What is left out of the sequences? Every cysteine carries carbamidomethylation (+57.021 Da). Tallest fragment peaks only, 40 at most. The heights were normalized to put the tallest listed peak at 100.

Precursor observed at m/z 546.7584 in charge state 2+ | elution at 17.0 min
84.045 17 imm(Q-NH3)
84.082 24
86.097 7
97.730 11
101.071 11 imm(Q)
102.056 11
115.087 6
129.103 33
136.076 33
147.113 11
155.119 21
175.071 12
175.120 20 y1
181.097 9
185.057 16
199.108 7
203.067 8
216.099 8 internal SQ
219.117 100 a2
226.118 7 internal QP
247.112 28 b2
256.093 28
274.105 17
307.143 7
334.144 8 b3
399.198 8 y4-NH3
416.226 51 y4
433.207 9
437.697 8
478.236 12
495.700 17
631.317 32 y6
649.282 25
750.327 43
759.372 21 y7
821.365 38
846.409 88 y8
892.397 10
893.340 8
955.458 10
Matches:
  M[Oxidation]VSQSQPGSR (prob. 0.99)
Chemical formula: C42H73N15O17S
Mass error: -0.6 ppm
Matched intensity: 48%
Backbone bonds with an ion: 5 of 9
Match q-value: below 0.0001
Protein's organism: Mus musculus
Stretches of unproven order: M1-V2, S5-Q6, P7-S9
Likely co-fragmented peptide: DSAATTDEER (2+), giving b2 203.067, b3 274.105, y3 433.207, y5 649.282, y6 750.327, y7 821.365, y8 892.397

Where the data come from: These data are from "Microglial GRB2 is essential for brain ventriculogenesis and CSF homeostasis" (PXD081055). The sample material stems from Mus musculus. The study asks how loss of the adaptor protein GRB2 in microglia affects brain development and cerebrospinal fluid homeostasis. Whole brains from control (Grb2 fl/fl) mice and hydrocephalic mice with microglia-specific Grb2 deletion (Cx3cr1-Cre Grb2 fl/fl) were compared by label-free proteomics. The proteins underwent trypsin digestion. MS instrument: Q Exactive Plus | fragmentation: HCD.